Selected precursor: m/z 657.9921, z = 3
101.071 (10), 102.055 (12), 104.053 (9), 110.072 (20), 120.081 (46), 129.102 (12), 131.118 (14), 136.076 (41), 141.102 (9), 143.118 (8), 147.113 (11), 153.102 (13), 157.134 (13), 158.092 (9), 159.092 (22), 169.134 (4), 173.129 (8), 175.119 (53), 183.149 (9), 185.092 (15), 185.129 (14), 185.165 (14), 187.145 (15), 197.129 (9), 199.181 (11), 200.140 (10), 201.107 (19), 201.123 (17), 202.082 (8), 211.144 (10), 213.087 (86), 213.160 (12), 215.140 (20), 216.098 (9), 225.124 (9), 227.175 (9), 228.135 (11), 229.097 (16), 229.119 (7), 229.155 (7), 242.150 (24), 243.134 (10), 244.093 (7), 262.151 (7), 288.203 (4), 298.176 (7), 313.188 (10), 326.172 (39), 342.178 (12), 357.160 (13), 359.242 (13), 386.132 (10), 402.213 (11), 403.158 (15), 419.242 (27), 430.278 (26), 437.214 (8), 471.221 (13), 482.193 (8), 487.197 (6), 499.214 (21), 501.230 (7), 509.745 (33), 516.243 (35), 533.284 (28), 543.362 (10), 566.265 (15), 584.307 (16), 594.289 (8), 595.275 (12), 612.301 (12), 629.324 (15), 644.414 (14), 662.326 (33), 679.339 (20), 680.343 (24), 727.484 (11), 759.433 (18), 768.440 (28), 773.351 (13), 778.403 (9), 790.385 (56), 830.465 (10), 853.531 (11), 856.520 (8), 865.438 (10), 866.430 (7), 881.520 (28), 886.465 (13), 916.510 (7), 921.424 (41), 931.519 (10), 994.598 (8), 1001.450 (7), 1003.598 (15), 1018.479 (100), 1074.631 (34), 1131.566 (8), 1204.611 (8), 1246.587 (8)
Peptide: SSNNLLPDLPMQENPFR - confident, 99%
Modifications: none | Molecular formula: C85H134N24O28S | Calculated monoisotopic mass: 1970.9520 Da | Precursor error: +1.2 ppm | Explained intensity: 40% | Bond coverage: 12 of 16 | Order not shown by the fragments: S1-N4, P15-F16
Marked peaks:
101.07  Q immonium
102.06  E immonium
104.05  M immonium
120.08  F immonium
158.09  y1-NH3
175.12  y1
326.17  int LPD
342.18  int NNL
357.16  int PMQ
386.13  b4-NH3
402.21  y3-NH3
403.16  b4
419.24  y3
499.21  b5-NH3
501.23  y8-NH3 2+
509.75  y8 2+
516.24  b5
533.28  y4
612.30  b6-NH3
629.32  b6
662.33  y5
773.35  y6-NH3
790.39  y6
921.42  y7
1001.45  y8-NH3
1018.48  y8
1131.57  y9
1246.59  y10

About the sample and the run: The sample was digested using trypsin. Spectra from Q Exactive.